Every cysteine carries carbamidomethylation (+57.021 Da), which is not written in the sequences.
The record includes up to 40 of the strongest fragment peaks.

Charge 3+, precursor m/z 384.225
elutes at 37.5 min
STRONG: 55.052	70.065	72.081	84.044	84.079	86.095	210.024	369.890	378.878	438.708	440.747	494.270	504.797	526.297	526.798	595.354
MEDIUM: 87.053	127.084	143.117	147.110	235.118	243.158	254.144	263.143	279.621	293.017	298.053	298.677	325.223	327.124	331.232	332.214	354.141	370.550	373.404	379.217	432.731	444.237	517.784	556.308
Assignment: no confident match
Measured neutral mass: 1149.653 Da

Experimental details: Species sampled: Morus alba. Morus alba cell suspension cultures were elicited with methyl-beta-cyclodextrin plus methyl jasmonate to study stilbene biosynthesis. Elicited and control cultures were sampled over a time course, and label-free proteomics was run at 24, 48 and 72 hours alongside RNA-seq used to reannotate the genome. Recorded for this sample: material: suspension culture cells; extract: total protein, phenol extraction, tryptic digest. The digesting enzyme was trypsin. Measured on 6550 iFunnel Q-TOF LC/MS (CID).